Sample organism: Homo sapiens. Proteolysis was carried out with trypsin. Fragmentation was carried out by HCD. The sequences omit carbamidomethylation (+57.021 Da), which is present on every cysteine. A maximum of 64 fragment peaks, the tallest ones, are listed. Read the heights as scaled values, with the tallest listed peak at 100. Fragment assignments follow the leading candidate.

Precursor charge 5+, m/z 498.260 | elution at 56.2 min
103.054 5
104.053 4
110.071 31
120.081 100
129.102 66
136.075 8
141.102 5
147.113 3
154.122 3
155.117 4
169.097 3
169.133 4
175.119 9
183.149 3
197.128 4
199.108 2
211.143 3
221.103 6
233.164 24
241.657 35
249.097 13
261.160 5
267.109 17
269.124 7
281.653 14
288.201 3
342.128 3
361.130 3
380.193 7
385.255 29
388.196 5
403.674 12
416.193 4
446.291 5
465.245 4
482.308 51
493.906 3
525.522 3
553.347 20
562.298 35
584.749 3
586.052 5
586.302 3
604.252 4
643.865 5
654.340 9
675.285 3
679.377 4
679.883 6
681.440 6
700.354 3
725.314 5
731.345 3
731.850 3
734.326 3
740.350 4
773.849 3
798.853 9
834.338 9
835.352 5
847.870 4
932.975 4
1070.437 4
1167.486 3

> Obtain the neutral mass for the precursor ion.
2486.264 Da; that is (m/z − 1.00728) times 5.

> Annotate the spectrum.
175.119 = y(1) +R | 288.201 = y(2) +L | 385.255 = y(3) +P | 482.308 = y(4) +P | 241.657 = y(4)²⁺ | 553.347 = y(5) +A | 681.440 = y(6) +K | 446.291 = y(8)²⁺ +PL | 643.865 = y(11)²⁺ +HEE | 679.377 = y(12)²⁺ +A | 654.340 = y(17)³⁺ | 261.160 = b(2) +FL | 734.326 = b(12)²⁺ | 798.853 = b(13)²⁺ +E | 725.314 = b(12)-H2O²⁺ | 233.164 = a(2) | 141.102 = int(AP-CO) | 169.097 = int(AP) | 183.149 = int(PL-CO) | 211.143 = int(PL) | 249.097 = int(EH-H2O) | 267.109 = int(EH) | 342.128 = int(PED) | 380.193 = int(LEH) | 110.071 = imm. H | 120.081 = imm. F | 136.075 = imm. Y | 679.883 = y(12)²⁺ 13C

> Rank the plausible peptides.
{"FLEHPEDYVAHEEPLKAPPLR": "near certain, 99%"}

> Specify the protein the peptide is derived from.
Adenylate kinase 9 (AK9, Q5TCS8), residues 973 to 993.

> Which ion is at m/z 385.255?
m/z 385.255 represents y(3), namely the last 3 residues (PLR), charge 1+.

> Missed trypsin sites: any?
The chain stayed uncut after K16, which makes 1.